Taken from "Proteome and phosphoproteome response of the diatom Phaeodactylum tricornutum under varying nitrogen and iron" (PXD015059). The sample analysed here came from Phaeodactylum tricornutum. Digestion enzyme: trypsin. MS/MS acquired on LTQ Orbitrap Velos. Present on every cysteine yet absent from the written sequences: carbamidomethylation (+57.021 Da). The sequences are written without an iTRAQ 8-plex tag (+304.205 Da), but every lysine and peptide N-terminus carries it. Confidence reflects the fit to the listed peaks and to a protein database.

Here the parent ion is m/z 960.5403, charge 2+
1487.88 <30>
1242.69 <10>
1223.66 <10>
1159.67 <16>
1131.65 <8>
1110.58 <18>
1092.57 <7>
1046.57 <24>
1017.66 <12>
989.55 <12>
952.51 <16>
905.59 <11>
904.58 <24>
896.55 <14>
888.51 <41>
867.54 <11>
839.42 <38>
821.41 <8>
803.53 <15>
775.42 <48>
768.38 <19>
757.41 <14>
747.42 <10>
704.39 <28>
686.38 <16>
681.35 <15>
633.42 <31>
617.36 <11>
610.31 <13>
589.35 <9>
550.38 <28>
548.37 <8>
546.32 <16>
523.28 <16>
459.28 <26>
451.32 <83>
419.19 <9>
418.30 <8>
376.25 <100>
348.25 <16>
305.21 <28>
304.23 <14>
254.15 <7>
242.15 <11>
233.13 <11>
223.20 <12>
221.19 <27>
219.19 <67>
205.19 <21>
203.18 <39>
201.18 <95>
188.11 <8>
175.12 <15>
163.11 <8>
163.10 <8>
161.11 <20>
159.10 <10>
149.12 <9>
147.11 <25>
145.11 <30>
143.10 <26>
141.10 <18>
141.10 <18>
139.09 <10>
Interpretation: AM[Oxidation]SASAITGLM[Oxidation]VK
Certainty: 0.99
Lower-ranked matches: none
Modifications: oxidation on M2 and oxidation on M11
Backbone bonds with an ion: 11 of 12
From protein: PDZ domain-containing protein (PHATRDRAFT_47562, B7G436)
Location: 513-525
Measured neutral mass: 1919.066 Da
Order not fixed by the main ion series: T8-G9
Peak labels:
- 305.21: cleaved tag
- 348.25: a1
- 376.25: b1
- 419.19: internal TGLM[Oxidation]
- 451.32: y1
- 459.28: b2-CH4SO
- 523.28: b2
- 546.32: b3-CH4SO
- 550.38: y2
- 610.31: b3
- 633.42: y3-CH4SO
- 681.35: b4
- 704.39: b5-CH4SO
- 768.38: b5
- 775.42: b6-CH4SO
- 803.53: y5-CH4SO
- 821.41: b6-H2O
- 839.42: b6
- 888.51: b7-CH4SO
- 904.58: y6-CH4SO
- 952.51: b7
- 989.55: b8-CH4SO
- 1017.66: y7-CH4SO
- 1046.57: b9-CH4SO
- 1092.57: b9-H2O
- 1110.58: b9
- 1223.66: b10